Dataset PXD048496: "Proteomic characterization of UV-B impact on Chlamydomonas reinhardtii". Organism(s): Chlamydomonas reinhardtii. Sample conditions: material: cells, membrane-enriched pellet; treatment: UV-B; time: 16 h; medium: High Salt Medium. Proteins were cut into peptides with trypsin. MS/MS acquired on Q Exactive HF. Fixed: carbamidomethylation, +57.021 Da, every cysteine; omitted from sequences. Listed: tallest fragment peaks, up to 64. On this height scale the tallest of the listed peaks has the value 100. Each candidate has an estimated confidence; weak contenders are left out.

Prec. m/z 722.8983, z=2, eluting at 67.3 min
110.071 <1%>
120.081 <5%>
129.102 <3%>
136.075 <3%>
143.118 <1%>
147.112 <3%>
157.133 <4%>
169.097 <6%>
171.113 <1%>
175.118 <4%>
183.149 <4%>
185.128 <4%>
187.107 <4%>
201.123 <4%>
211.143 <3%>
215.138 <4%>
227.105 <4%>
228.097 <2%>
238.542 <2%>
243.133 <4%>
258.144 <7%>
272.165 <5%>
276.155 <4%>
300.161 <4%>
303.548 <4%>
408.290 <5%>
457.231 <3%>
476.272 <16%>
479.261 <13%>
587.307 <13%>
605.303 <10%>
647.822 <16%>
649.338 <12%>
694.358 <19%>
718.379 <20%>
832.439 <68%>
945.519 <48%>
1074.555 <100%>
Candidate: VSALELDIQSLEK (prob. 99%)
Mods: none | Elemental formula: C63H109N15O23 | Theoretical neutral mass: 1443.7821 Da | Precursor error: -0.0 ppm | Explained intensity: 67% | Cleavages seen: 8 of 12 | Precursor neutral mass: 1443.782 Da
Identified fragments:
y9: 1074.555
y7: 832.439
y8: 945.519
y4: 476.272
y5-NH3: 587.307
b3: 258.144
b2-H2O: 169.097
internal-LE-CO: 215.138
y2: 276.155
b2: 187.107
internal-SL: 201.123
internal-AL-CO: 157.133
internal-AL: 185.128
internal-LE: 243.133
y1-H2O: 129.102
y1: 147.112